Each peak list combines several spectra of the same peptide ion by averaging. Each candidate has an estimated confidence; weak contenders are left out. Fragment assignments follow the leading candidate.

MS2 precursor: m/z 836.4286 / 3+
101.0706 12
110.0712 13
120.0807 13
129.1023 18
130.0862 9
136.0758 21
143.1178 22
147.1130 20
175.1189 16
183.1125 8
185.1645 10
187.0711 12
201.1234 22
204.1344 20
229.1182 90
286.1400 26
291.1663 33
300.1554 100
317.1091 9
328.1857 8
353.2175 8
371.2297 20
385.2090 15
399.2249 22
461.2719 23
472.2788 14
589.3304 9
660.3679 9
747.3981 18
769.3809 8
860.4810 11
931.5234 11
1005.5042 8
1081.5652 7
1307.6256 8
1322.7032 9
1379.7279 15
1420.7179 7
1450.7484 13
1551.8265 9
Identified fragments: immonium Q (101.07), y1-H2O (129.10), y1-NH3 (130.09), y1 (147.11), internal DA (187.07), a2 (201.12), y2 (204.13), b2 (229.12), internal DAV (286.14), y3 (291.17), b3 (300.16), a4 (371.23), internal DAVV (385.21), b4 (399.22), y5 (461.27), y6 (589.33), y7 (660.37), y8 (747.40), y9 (860.48), y10 (931.52), y22++ (1005.50)
Candidates, best first:
1) IDAVVASNDATAGGAIQALSAQGLSGK with a sodium ion in place of a proton (+21.982 Da); the site is not settled (firm, 99%)
From protein: D-xylose-binding periplasmic protein (xylF, P37387); Species: Escherichia coli

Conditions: Sample from Escherichia coli. Fragmentation | HCD.